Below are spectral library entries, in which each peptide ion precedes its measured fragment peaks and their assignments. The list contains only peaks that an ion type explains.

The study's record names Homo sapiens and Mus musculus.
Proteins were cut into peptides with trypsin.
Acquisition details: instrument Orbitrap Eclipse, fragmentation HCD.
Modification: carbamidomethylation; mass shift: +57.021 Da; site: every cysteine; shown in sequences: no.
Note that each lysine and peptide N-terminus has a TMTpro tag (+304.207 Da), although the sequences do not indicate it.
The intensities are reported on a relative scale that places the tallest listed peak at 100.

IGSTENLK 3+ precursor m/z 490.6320
'451.320' '100' [y1],
'418.299' '43' [b1],
'475.320' '39' [b2],
'305.215' '33' [whole tag],
'562.352' '31' [b3],
'645.390' '24' [b4-H2O],
'544.342' '23' [b3-H2O],
'792.442' '20' [b5],
'663.400' '20' [b4],
'390.304' '18' [a1],
'564.404' '16' [y2],
'906.485' '13' [b6],
'661.421' '11' [y3-NH3],
'678.447' '10' [y3],
'534.357' '9' [a3],
'635.405' '9' [a4],
'226.082' '7' [internal EN-H2O],
'764.447' '7' [a5],
'790.463' '5' [y4-NH3],
'231.098' '4' [internal TE],
'774.432' '4' [b5-H2O],
'878.490' '3' [a6],
'203.103' '3' [internal TE-CO],
'244.093' '2' [internal EN]
Match confidence: 0.99

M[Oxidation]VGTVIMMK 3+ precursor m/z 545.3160
'451.320' '100' [y1],
'582.361' '73' [y2],
'709.388' '59' [b4],
'691.377' '55' [b4-H2O],
'808.456' '55' [b5],
'713.401' '47' [y3],
'452.250' '45' [b1],
'608.340' '22' [b3],
'305.215' '22' [whole tag],
'645.390' '20' [b4-CH4SO],
'551.319' '16' [b2],
'744.458' '16' [b5-CH4SO],
'790.446' '14' [b5-H2O],
'780.461' '11' [a5],
'826.485' '11' [y4],
'921.540' '10' [b6],
'681.393' '8' [a4],
'857.542' '7' [b6-CH4SO],
'487.320' '6' [b2-CH4SO]
Match confidence: 0.99